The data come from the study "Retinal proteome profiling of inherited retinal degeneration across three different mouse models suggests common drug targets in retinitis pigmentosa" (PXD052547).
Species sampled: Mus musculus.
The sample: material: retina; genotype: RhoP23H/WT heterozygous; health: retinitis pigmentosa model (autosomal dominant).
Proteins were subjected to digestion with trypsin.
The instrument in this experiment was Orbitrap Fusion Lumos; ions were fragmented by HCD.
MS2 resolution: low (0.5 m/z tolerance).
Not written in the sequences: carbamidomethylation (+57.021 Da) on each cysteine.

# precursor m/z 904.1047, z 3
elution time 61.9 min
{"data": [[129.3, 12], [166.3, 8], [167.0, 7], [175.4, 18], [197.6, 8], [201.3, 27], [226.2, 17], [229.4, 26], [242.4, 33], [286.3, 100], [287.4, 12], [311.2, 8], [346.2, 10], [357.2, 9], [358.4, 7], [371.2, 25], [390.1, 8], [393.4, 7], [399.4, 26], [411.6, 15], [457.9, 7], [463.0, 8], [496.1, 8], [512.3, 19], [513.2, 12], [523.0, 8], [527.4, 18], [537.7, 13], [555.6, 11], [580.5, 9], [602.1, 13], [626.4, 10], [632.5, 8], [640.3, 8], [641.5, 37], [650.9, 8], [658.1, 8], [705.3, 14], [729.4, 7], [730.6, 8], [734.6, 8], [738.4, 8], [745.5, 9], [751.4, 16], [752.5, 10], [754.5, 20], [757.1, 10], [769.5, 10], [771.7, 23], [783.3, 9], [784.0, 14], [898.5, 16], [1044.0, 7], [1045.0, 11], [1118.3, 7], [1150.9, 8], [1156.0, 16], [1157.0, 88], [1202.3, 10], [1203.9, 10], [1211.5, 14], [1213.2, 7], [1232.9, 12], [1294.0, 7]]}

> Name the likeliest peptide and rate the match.
DLGIPKPFGPQVEEECCLETHVR (99%)

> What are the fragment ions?
  175.4 y1
  201.3 a2
  229.4 b2
  286.3 b3
  393.4 y3-18
  399.4 b4
  411.6 y3
  457.9 y7^2+
  512.3 y4
  641.5 y5
  745.5 b14-18^2+
  754.5 y6
  898.5 precursor-18^3+
  1044.0 y17^2+
  1157.0 y19^2+
  1213.2 y20^2+
  1232.9 y21-18^2+ or b12-17

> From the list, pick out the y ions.
y1, y3, y4, y5, y6, y7, y17, y19 and y20.